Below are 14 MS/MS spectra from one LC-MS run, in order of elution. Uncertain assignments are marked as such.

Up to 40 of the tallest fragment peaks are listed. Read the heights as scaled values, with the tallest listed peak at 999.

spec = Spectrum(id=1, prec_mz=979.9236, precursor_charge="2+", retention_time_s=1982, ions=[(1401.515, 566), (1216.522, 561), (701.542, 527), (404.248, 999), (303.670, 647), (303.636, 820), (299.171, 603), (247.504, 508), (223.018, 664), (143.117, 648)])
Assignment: AVQNENSYQM[Oxidation]EEDGSLK as its M+1 isotope [tentative, 55%]
Peak labels:
  143.117 a2+
  299.171 b3+
  404.248 y4+

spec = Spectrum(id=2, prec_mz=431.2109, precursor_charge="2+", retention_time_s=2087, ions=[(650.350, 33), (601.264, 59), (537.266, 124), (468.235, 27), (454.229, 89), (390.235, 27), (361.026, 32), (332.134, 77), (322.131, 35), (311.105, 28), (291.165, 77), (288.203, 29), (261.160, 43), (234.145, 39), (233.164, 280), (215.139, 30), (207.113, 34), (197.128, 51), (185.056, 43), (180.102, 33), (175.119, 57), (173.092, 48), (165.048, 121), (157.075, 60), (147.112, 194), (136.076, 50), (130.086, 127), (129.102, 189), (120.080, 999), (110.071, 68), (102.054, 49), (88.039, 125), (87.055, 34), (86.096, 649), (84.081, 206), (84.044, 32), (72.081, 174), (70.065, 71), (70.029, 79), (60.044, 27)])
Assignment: FLM[Oxidation]YGSK [confident, 99%]
Peak labels:
  60.044 S immonium
  84.081 K-NH3 immonium
  86.096 L/I immonium
  120.080 F immonium
  129.102 y1-H2O+
  130.086 y1-NH3+
  136.076 Y immonium
  147.112 y1+
  233.164 a2+
  234.145 y2+
  261.160 b2+
  291.165 y3+
  311.105 int. M[Oxidation]Y
  454.229 y4+
  537.266 y5-CH4SO+
  601.264 y5+
  650.350 y6-CH4SO+

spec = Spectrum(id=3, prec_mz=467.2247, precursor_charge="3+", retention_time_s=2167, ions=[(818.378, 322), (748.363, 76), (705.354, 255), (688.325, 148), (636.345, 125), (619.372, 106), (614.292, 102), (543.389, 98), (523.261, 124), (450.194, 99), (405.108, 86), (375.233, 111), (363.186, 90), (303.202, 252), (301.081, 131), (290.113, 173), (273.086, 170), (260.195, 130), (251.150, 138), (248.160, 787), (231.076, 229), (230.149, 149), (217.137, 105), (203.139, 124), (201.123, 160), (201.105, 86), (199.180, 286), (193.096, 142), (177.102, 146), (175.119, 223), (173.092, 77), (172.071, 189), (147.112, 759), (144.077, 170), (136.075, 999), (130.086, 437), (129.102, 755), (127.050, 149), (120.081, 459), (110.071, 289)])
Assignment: NGYGFINRN[Deamidated]DTK [tentative, 45%]; alternatively NGYGFIN[Deamidated]RNDTK [doubtful, 20%]; alternatively NGYGFINR[Deamidated]NDTK [doubtful, 15%]
Same sequence; the site is what is uncertain.
Peak labels for the first candidate:
  120.081 F immonium
  129.102 y1-H2O+
  130.086 y1-NH3+
  136.075 Y immonium
  144.077 a2+
  147.112 y1+
  172.071 b2+
  173.092 y3-H2O++
  230.149 y2-H2O+
  248.160 y2+
  363.186 y3+
  748.363 y6+

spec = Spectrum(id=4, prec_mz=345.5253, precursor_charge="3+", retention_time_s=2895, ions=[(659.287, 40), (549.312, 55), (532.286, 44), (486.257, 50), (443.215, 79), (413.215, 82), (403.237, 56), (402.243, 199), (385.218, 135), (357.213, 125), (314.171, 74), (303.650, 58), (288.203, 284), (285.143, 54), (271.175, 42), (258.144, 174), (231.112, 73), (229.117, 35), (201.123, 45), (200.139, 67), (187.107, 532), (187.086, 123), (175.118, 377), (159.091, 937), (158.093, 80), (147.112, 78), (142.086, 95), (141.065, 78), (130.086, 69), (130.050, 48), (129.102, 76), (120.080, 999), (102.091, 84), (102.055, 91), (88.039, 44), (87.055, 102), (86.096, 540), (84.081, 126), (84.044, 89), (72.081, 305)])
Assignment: AK[Carboxymethyl]VEFNIR [leaning, 70%]
Peak labels:
  72.081 V immonium
  84.044 E-H2O immonium
  86.096 L/I immonium
  87.055 N immonium
  102.055 E immonium
  120.080 F immonium
  158.093 y1-NH3+
  175.118 y1+
  201.123 int. VE-CO
  229.117 int. VE
  258.144 b2+
  271.175 y2-NH3+
  288.203 y2+
  357.213 b3+
  385.218 y3-NH3+
  402.243 y3+
  486.257 b4+
  532.286 y4-NH3+
  549.312 y4+

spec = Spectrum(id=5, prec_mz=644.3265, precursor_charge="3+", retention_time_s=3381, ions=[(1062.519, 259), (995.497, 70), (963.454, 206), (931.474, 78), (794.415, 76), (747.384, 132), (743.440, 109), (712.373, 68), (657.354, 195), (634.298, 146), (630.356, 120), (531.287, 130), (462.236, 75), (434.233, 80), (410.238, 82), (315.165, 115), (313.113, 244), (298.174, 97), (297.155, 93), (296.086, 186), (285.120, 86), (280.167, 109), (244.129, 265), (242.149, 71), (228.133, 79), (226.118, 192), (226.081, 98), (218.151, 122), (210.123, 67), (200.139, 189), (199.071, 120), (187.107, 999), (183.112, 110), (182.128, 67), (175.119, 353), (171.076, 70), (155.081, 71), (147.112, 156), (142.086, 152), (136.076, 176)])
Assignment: AGK[Carboxymethyl]FPSLLTHNENM[Oxidation]VAK [doubtful, 35%]
Peak labels:
  147.112 y1+
  200.139 y2-H2O+
  218.151 y2+
  297.155 b3-H2O+
  315.165 b3+
  462.236 b4+
  995.497 y9-CH4SO+

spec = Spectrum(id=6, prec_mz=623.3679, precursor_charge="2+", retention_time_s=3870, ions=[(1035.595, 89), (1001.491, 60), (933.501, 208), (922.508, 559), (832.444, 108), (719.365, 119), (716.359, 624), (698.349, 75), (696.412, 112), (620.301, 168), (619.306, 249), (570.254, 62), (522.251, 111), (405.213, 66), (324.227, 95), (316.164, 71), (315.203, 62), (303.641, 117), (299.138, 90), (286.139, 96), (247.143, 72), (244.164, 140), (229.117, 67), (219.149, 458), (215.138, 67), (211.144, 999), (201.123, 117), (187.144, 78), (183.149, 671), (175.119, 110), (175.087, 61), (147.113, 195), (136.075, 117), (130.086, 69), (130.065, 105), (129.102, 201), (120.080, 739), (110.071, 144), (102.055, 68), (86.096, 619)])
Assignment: PLLPEAHSLIR [tentative, 50%]
Peak labels:
  86.096 L/I immonium
  102.055 E immonium
  110.071 H immonium
  175.119 y1+
  183.149 a2+
  201.123 int. SL
  211.144 b2+
  324.227 b3+
  696.412 y6+
  922.508 y8+
  1035.595 y9+

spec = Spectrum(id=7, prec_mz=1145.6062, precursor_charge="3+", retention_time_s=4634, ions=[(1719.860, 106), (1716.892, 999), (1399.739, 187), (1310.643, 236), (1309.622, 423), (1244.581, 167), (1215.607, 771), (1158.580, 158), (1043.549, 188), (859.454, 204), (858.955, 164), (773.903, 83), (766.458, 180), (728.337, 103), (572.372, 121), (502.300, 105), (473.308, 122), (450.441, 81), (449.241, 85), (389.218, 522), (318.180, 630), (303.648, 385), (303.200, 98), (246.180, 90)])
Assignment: no confident match

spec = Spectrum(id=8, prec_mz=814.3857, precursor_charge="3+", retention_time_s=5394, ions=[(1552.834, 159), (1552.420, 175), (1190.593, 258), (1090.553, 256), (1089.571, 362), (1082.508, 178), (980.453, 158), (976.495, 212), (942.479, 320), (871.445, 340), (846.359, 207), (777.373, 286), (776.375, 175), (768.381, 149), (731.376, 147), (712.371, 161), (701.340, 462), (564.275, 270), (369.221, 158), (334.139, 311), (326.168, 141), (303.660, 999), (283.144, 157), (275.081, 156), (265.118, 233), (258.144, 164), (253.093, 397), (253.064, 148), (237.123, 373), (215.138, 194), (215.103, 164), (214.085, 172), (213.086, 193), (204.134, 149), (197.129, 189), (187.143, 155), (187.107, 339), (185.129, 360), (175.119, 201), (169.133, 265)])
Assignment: ALSGM[Oxidation]C[Carbamidomethyl]NIDTGLTFAAVHC[Carbamidomethyl]LSGK as its M+2 isotope [fairly confident, 85%]
Peak labels:
  185.129 b2+
  187.107 y2-NH3+
  204.134 y2+
  258.144 int. LSG
  564.275 y5+
  701.340 y6+
  731.376 y14++
  846.359 b8-NH3+
  871.445 y8+
  942.479 y9+
  1190.593 y11+

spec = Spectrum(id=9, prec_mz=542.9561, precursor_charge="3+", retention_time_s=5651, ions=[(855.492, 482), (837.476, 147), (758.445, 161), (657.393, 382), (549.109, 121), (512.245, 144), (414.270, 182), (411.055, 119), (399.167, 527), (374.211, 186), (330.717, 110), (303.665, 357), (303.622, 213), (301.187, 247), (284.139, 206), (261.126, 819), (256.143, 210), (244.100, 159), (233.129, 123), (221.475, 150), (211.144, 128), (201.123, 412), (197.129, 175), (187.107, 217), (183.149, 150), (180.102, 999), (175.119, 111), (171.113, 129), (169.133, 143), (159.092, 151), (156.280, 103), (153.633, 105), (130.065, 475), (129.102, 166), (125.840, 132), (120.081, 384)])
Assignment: IM[Oxidation]LPWDPTGK[Carboxymethyl]IGPK [leaning, 75%]
Peak labels:
  129.102 y1-H2O+
  159.092 W immonium
  197.129 b2-CH4SO+
  233.129 a2+
  261.126 b2+
  301.187 y3+
  374.211 b3+
  399.167 int. PWD
  414.270 y4+
  657.393 y6+
  758.445 y7+
  837.476 y8-H2O+
  855.492 y8+

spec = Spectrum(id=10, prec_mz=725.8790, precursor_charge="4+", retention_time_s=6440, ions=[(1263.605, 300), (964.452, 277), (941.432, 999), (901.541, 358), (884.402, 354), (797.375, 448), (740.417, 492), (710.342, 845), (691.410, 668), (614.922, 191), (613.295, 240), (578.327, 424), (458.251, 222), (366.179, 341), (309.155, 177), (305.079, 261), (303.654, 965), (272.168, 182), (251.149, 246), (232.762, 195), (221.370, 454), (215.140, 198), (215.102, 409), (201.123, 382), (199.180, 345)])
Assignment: LHDLVLPLVM[Oxidation]GVQQGEVLGSSPYTSSR as its M+2 isotope [leaning, 80%]
Peak labels:
  251.149 b2+
  366.179 b3+
  578.327 b5+
  613.295 y5+
  691.410 b6+
  710.342 y6+
  797.375 y7+
  884.402 y8+
  901.541 b8+
  941.432 y9+

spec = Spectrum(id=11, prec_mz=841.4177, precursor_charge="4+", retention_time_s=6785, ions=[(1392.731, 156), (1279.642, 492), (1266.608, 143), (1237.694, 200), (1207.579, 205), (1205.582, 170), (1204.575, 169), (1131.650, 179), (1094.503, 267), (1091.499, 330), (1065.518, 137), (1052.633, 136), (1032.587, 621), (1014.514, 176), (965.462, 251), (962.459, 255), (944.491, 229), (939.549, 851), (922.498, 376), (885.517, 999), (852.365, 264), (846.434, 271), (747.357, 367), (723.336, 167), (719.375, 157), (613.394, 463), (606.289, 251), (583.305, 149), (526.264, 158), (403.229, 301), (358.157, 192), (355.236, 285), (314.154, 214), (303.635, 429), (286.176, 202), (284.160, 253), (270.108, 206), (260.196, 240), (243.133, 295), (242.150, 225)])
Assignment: IVKP[Oxidation]NGEKPDEFESGISQALLELEM[Oxidation]NSDLK [doubtful, 15%]; alternatively IVKPNGEKP[Oxidation]DEFESGISQALLELEM[Oxidation]NSDLK [doubtful, 15%]
Same sequence; the site is what is uncertain.
Peak labels for the first candidate:
  260.196 y2+
  719.375 b20+++
  723.336 y6+
  852.365 y7+
  965.462 y8+
  1094.503 y9+
  1207.579 y10+

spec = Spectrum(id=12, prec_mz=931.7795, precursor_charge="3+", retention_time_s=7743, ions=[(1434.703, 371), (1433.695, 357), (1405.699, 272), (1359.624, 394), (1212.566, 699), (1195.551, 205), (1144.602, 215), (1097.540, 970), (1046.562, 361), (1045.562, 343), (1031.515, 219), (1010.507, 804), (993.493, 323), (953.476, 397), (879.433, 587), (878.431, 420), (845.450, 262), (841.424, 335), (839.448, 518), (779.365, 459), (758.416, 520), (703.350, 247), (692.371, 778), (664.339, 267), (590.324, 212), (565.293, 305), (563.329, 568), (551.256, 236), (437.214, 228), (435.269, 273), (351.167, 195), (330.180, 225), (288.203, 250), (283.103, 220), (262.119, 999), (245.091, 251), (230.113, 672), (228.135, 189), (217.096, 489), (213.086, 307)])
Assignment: unassigned

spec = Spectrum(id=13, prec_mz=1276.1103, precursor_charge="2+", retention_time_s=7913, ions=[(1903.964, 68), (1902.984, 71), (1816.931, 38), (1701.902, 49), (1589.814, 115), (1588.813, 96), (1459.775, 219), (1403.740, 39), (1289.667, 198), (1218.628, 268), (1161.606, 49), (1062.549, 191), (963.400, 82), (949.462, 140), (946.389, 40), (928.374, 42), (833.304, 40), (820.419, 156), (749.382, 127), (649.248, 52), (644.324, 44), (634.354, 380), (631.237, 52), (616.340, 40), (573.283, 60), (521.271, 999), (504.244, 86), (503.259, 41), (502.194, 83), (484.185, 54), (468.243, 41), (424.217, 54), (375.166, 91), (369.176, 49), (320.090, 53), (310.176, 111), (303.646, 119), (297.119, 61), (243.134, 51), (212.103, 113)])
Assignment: not identified

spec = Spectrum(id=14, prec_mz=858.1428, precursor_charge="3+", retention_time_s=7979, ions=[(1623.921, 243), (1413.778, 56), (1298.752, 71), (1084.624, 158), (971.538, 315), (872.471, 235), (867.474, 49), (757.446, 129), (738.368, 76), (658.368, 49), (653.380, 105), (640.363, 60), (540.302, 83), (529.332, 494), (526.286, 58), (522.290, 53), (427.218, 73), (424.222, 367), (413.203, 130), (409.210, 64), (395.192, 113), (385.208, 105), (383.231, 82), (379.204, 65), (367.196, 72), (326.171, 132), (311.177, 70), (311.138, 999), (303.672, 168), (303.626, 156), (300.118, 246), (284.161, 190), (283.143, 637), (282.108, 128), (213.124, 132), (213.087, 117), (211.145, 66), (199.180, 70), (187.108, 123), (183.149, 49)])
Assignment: YFILPDSLPLDTLLVDVEPK[Carboxymethyl]VK [tentative, 60%]; alternatively YFILPDSLPLDTLLVDVEPKVK[Carboxymethyl] [doubtful, 15%]
Same sequence; the site is what is uncertain.
Peak labels for the first candidate:
  183.149 int. LP-CO
  211.145 int. LP
  213.087 int. PD
  282.108 int. PDS-H2O
  283.143 a2+
  284.161 int. PK[Carboxymethyl]
  300.118 int. PDS
  311.138 b2+
  326.171 int. LPD
  383.231 int. PK[Carboxymethyl]V
  395.192 int. EPK[Carboxymethyl]-H2O
  413.203 int. EPK[Carboxymethyl]
  424.222 b3+
  427.218 int. PLDT
  529.332 y4+
  540.302 int. PLDTL
  640.363 y5-H2O+
  757.446 y6+
  872.471 y7+
  971.538 y8+
  1084.624 y9+
  1298.752 y11+
  1413.778 y12+
  1623.921 y14+

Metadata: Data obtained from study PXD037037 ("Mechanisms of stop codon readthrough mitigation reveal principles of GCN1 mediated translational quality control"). Species in the dataset: Caenorhabditis elegans and Homo sapiens. Proteins were digested with trypsin. Acquired on Q Exactive HF with HCD.